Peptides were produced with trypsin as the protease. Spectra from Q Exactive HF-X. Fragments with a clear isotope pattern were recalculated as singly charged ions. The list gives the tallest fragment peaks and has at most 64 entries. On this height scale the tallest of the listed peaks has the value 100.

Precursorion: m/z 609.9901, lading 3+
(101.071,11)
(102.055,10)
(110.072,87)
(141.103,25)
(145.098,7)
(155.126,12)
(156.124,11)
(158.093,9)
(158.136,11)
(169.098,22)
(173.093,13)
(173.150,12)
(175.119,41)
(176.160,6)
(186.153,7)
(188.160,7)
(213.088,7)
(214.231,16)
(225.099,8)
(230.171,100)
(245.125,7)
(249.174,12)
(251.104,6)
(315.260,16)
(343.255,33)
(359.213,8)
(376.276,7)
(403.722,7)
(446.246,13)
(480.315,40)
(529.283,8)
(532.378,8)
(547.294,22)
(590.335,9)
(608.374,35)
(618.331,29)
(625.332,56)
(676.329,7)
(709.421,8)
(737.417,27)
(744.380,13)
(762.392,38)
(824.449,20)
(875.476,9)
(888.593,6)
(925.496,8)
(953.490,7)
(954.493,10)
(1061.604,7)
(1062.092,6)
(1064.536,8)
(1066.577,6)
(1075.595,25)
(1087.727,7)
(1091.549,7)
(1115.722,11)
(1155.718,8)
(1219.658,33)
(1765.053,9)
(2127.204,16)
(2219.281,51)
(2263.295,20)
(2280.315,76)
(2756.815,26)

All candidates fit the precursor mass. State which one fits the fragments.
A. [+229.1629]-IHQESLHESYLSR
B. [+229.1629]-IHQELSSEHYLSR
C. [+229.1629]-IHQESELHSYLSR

C, [+229.1629]-IHQESELHSYLSR. b and y ions with a match: 8 for A, 6 for B and 12 for C.

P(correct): 99%
Peaks accounted for:
mz,ion
175.119,y1+
625.332,y5+
762.392,y6+
875.476,y7+
1091.549,y9+
343.255,b1+
480.315,b2+
608.374,b3+
737.417,b4+
824.449,b5+
953.490,b6+
1066.577,b7+
158.093,y1-NH3+
245.125,y2-NH3+
744.380,y6-H2O+
403.722,b5-H2O++
315.260,a1+
709.421,a4+
925.496,a6+
101.071,Imm-Q
102.055,Imm-E
110.072,Imm-H
230.171,tag ion